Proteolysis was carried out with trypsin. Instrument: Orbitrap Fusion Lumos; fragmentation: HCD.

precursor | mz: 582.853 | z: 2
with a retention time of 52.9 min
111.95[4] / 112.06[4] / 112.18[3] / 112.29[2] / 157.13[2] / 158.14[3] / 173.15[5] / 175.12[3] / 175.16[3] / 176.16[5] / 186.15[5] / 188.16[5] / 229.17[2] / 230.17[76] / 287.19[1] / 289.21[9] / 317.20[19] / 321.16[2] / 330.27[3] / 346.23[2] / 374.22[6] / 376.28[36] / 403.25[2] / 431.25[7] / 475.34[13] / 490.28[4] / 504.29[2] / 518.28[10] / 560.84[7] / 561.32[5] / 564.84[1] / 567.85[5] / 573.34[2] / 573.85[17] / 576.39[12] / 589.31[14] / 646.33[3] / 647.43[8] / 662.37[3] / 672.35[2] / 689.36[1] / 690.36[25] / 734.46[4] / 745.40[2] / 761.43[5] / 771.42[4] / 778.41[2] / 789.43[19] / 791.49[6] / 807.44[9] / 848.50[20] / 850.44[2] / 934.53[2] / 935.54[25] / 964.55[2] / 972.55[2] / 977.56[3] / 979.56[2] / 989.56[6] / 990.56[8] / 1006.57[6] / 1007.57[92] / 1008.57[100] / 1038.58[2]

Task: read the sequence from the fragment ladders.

The precursor m/z of 582.853 at charge 2+ translates to a neutral mass of 1163.691 Da.

With water plus a proton (19.018) as the starting point, the y ladder from the C-terminus reads:
y1 376.28: +357.26 = K(+229.16)
y2 475.34: +99.06 = V
y3 576.39: +101.05 = T
y4 647.43: +71.04 = A
y5 734.46: +87.03 = S
y6 791.49: +57.03 = G
y7 848.50: +57.01 = G
Spacing between the final y ion and MH+: 316.20 = S with the terminal +229.16

The b ladder begins at 1.007 (a proton) and is read from the N-terminus:
b1 317.20: +316.19 = S with the terminal +229.16
b2 374.22: +57.02 = G
b3 431.25: +57.03 = G
b4 518.28: +87.03 = S
b5 589.31: +71.03 = A
b6 690.36: +101.05 = T
b7 789.43: +99.07 = V
Spacing between the final b ion and MH+ minus water: 357.26 = K(+229.16)

The match is [TMT6plex]-SGGSATVK[TMT6plex] (calculated mass 1163.692 Da).

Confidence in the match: 0.99
Assigned peaks: 230.17 is cleaved tag, 289.21 is a1, 317.20 is b1, 346.23 is a2, 374.22 is b2, 376.28 is y1, 403.25 is a3, 431.25 is b3, 475.34 is y2, 490.28 is a4, 518.28 is b4, 561.32 is a5, 573.85 is p-H2O^2, 576.39 is y3, 589.31 is b5, 647.43 is y4, 662.37 is a6, 672.35 is b6-H2O, 690.36 is b6, 734.46 is y5, 761.43 is a7, 771.42 is b7-H2O, 789.43 is b7, 791.49 is y6, 848.50 is y7